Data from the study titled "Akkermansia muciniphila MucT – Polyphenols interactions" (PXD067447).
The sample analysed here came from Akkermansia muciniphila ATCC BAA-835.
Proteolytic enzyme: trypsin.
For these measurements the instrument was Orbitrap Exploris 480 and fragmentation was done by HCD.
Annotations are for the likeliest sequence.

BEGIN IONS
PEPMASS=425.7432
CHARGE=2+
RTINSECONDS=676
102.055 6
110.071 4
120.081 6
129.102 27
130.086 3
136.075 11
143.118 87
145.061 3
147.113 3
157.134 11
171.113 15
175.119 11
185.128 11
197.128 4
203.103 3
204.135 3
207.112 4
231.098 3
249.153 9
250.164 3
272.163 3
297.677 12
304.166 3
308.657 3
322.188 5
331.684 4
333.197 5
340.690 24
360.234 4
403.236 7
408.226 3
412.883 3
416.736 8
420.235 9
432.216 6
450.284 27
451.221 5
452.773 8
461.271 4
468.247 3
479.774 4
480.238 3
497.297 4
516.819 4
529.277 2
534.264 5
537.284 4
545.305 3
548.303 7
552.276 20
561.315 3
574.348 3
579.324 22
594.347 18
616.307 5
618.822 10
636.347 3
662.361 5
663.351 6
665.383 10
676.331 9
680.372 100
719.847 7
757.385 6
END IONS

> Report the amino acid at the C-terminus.
Lysine (K).

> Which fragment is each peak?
[(102.055, "Imm-E"), (120.081, "Imm-F"), (129.102, "y1-H2O"), (130.086, "y1-NH3"), (143.118, "a2"), (147.113, "y1"), (171.113, "b2"), (203.103, "int TE-CO"), (231.098, "int TE"), (272.163, "b3"), (331.684, "y5-H2O^2"), (340.690, "y5^2"), (416.736, "parent-H2O^2"), (450.284, "y3"), (534.264, "int TEFR"), (561.315, "y4-H2O"), (579.324, "y4"), (662.361, "y5-H2O"), (663.351, "y5-NH3"), (680.372, "y5")]

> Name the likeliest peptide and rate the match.
GITEFRK
Reliability: 0.90

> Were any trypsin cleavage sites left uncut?
Yes: after R6 (1 in all).

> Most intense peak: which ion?
m/z 680.372 is y5: the last 5 residues (TEFRK), charge 1+.